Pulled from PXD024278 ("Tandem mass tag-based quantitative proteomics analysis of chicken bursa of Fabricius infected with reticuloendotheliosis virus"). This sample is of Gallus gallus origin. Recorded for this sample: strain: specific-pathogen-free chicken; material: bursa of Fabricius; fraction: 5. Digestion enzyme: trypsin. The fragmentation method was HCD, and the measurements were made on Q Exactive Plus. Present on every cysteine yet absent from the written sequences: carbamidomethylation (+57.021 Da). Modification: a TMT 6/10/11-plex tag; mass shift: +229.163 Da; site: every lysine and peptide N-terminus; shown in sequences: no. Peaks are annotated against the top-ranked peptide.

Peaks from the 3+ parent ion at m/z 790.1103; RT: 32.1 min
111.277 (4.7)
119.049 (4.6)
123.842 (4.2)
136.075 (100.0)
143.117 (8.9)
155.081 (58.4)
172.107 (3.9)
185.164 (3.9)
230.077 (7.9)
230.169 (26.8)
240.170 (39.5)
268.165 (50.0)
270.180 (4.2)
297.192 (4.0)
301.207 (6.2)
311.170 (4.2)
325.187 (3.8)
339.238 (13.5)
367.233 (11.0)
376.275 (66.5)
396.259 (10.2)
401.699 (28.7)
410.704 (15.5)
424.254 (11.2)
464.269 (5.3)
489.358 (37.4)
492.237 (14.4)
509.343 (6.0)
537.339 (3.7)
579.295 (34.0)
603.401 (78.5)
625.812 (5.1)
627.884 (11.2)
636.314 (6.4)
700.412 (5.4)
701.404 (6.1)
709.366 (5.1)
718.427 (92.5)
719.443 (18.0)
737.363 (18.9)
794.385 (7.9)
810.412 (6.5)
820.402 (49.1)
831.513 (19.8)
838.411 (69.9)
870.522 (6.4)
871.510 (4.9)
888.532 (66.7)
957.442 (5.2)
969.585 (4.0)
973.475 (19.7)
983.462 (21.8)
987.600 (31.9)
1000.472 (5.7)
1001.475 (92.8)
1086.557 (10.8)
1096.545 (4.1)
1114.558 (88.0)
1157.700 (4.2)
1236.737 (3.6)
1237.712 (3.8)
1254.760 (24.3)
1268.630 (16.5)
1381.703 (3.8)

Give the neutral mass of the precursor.
Neutral mass: 2367.309 Da; formula: (m/z − 1.00728) × 3.

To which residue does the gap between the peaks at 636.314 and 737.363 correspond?
The observed gap, 101.049, agrees with the residue mass of threonine (T), 101.048.

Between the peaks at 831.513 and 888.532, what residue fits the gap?
Delta = 57.019; match: glycine (G) (residue mass 57.021).

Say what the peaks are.
y_1 at 376.275, y_2 at 489.358, y_3 at 603.401, y_4 at 718.427, y_5 at 831.513, y_6 at 888.532, y_7 at 987.600, y_9 at 1157.700, y_10 at 1254.760, y_10(2+) at 627.884, b_1 at 301.207, b_2 at 464.269, b_3 at 579.295, b_4 at 636.314, b_5 at 737.363, b_6 at 838.411, b_7 at 1001.475, b_8 at 1114.558, b_10 at 1268.630, b_11 at 1381.703, y_4-H2O at 700.412, y_4-NH3 at 701.404, y_6-NH3 at 871.510, b_6-H2O at 820.402, b_7-H2O at 983.462, b_8-H2O at 1096.545, a_5 at 709.366, a_6 at 810.412, a_7 at 973.475, a_8 at 1086.557, internal-PG at 155.081, internal-N[+0.9840]N at 230.077, internal-LPG at 268.165, internal-GIV at 270.180, internal-PGIV at 367.233, internal-PGIVG at 424.254, internal-PGIVGL at 537.339, imm Y at 136.075, whole tag at 230.169

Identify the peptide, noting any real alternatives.
AYDGTTYLPGIVGLN[+0.9840]NIK - 98%

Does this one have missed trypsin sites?
No missed cleavages.

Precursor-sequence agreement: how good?
The mass error is 0.0 ppm, as the calculated m/z is 790.1103.